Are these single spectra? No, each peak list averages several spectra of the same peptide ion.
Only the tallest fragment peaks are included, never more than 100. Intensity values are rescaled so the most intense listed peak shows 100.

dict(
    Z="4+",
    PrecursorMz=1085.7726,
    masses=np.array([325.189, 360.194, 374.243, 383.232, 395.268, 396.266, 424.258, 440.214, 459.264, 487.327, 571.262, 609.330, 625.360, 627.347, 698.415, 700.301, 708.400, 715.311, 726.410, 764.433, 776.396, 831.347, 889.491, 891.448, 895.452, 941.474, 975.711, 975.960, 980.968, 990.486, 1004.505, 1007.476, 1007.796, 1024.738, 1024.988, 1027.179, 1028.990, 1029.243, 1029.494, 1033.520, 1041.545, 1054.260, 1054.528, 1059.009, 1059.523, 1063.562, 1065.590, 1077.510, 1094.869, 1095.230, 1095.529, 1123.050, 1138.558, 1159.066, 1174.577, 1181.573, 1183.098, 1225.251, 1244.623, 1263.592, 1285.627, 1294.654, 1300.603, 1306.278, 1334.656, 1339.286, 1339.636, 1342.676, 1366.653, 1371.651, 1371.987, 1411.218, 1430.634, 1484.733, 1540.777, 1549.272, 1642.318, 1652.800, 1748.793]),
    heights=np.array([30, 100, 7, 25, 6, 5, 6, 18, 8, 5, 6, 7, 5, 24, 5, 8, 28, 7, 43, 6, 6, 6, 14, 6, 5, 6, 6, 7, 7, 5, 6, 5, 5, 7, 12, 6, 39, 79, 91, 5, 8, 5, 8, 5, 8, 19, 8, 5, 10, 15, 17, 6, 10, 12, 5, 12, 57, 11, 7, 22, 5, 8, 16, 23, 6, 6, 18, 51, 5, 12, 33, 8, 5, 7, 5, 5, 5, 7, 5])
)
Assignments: 325.189: b4 | 396.266: a5 | 424.258: b5 | 440.214: PVQD internal | 571.262: PVQDM internal | 700.301: PVQDME internal | 895.452: y27 3+ | 980.968: y18 2+ | 1028.990: y38 4+ | 1029.243: y38 4+ isotope | 1029.494: y38 4+ 2nd isotope | 1059.009: y20 2+ | 1059.523: y20 2+ isotope | 1094.869: y31 3+ | 1123.050: y22 2+ | 1138.558: y32 3+ | 1181.573: y33 3+ | 1225.251: y34 3+ | 1263.592: y35 3+ | 1285.627: y26-NH3 2+ | 1306.278: y36 3+ | 1339.286: y37 3+ | 1339.636: y37 3+ isotope | 1342.676: y27 2+ | 1371.651: y38 3+ | 1371.987: y38 3+ isotope | 1411.218: y28 2+ | 1484.733: y29 2+ | 1748.793: y16
Proposed peptide: AGVPVQDMEMWQFHPTGIAGAGVLVTEGC(cam)RGEGGYLLN(deam)KHG
How sure: 0.90
Modifications: carbamidomethylation on C29 and deamidation on N38
From protein: Succinate dehydrogenase flavoprotein subunit (sdhA, P0AC41)
Location: 229-269
Order not fixed by the main ion series: A1-V3, W11-Q12, P15-A19, G20-A21, G22-V23, L24-V25, T26-G41

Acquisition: The origin of the sample is Escherichia coli. Tandem mass spectra were obtained by HCD.